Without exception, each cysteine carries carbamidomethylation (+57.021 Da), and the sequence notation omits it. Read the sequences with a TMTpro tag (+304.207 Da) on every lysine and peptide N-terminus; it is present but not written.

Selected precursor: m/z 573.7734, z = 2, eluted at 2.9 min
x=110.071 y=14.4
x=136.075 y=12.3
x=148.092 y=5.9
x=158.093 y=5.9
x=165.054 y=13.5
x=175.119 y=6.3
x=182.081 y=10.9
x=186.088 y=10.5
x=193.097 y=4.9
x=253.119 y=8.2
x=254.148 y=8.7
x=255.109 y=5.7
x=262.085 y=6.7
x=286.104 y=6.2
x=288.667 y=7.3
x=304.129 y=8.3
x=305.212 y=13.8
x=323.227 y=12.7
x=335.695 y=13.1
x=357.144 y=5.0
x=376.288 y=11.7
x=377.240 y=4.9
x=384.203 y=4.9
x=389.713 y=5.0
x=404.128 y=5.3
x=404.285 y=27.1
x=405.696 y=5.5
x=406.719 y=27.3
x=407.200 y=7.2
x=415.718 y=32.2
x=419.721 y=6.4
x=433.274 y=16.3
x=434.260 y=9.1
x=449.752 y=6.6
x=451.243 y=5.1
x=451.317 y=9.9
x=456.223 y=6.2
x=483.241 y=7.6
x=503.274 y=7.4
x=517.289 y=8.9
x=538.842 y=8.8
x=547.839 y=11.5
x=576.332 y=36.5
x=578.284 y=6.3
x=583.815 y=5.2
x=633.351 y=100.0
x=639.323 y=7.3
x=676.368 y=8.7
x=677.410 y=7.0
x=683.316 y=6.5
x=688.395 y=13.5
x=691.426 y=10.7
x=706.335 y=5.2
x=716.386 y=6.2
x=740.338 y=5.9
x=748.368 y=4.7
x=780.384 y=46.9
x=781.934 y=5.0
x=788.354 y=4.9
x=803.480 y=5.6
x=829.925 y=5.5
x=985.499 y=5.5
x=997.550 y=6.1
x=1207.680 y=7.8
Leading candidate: VGDGM[Oxidation]NAY (0.99)
Chemical formula: C42[13C]7H76N10[15N]2O17S | Monoisotopic mass: 1145.5348 Da | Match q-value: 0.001 | Peptide ends: one end was not made by the enzyme
Assignments: y1 at 182.081, y2 at 253.119, b1 at 404.285, b3 at 576.332, b4 at 633.351, b5 at 780.384, b5-CH4SO at 716.386, a1 at 376.288, imm. Y at 136.075, cleaved tag at 305.212

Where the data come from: Taxonomy: Homo sapiens. Sample details: run type: fraction series; material: spinal cord tissue; extract: high-pH reversed-phase peptide fraction; fraction: 43. Digestion: trypsin. Tandem mass spectra were obtained on Orbitrap Astral by means of HCD fragmentation.